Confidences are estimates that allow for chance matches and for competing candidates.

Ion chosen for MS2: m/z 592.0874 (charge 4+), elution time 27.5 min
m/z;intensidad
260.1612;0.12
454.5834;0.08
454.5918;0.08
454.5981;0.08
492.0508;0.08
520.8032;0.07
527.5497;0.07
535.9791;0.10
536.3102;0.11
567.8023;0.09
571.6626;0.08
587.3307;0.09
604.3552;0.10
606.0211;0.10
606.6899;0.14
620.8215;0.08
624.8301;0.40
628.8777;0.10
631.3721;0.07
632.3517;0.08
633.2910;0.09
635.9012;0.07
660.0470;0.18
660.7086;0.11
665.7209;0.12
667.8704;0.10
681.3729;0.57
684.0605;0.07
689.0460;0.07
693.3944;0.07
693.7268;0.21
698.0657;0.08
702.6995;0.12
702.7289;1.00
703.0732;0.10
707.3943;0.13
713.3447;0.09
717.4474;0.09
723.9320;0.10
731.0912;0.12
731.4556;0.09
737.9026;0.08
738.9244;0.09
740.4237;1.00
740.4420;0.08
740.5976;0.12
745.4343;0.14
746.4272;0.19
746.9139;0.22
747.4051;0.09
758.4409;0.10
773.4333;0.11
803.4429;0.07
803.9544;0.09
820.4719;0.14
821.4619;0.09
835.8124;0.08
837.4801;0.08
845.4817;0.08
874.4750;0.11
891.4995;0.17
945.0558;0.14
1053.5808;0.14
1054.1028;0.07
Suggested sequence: SMAKKYNRTPALIALRYQLQ
How sure: 0.90
Modifications: none
Formula: C106H177N31O28S
Calculated mass: 2364.3100 Da
Error: +4.4 ppm
Explained intensity: 47%
Bonds covered: 8 of 19
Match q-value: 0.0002
Neutral mass: 2364.320 Da
Stretches of unproven order: S1-A11, R16-Y17
Peak identities:
- y2 +LQ, 260.1612
- y5 +RYQ, 707.3943
- y6 +L, 820.4719
- y7 +A, 891.4995
- b11^2, 624.8301
- b12^2 +L, 681.3729
- b12^3, 454.5834
- b14^2 +IA, 773.4333
- b17^3 +LRY, 660.0470
- b18^2 +Q, 1053.5808
- b18^3, 702.7289
- b19^3 +L, 740.4237
- y6-NH3, 803.4429
- y7-NH3, 874.4750
- b15-NH3^2, 821.4619

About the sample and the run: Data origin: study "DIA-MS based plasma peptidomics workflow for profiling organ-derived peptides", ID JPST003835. The sample was prepared from Mus musculus. The sample: material: liver; extract: endogenous peptide extract. Protease: none. MS used: timsTOF HT.